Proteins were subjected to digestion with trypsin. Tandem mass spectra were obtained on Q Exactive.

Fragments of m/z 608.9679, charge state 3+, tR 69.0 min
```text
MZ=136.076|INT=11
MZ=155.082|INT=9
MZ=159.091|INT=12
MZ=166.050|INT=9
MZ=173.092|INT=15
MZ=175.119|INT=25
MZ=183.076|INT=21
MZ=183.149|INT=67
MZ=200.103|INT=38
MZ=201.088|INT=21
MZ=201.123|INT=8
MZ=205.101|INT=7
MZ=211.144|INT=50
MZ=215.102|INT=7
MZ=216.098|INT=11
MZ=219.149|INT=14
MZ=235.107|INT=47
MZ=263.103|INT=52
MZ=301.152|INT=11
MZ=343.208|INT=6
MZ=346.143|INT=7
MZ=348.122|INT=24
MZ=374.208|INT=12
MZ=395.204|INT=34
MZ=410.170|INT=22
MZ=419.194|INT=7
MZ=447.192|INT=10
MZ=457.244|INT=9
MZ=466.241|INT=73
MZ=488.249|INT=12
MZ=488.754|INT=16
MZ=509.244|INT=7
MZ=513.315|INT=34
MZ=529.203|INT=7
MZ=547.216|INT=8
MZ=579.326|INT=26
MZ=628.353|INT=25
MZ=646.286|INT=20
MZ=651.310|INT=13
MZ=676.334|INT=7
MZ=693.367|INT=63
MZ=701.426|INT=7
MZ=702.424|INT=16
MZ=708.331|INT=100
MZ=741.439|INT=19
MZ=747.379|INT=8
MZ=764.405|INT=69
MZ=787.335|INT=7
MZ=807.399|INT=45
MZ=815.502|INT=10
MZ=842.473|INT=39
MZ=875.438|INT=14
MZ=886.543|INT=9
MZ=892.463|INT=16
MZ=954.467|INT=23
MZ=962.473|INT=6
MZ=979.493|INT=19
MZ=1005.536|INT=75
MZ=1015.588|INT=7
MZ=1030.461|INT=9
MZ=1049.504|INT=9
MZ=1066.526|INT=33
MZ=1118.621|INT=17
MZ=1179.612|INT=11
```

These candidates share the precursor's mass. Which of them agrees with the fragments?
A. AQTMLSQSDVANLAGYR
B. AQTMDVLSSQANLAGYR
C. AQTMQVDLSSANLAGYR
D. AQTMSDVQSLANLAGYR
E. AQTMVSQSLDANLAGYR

B (AQTMDVLSSQANLAGYR).

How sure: 99%
Annotated peaks: immonium Y (136.076) | y1 (175.119) | b2-NH3 (183.076) | b2 (200.103) | b3 (301.152) | internal-MDV (346.143) | internal-TMD (348.122) | y3 (395.204) | internal-TMDV (447.192) | y4 (466.241) | b5-H2O (529.203) | b5 (547.216) | y5 (579.326) | b6 (646.286) | y6 (693.367) | y7-NH3 (747.379) | y7 (764.405) | y8-NH3 (875.438) | y8 (892.463) | y9-NH3 (962.473) | y9 (979.493) | y10-NH3 (1049.504) | y10 (1066.526) | y11 (1179.612)
Looks chimeric with: PLYTIDGIAPR, 2+, precursor 608.34. Ions: b2 (211.144) | y3 (343.208) | b3 (374.208) | y5 (513.315) | y8 (842.473) | y9 (1005.536) | y10 (1118.621)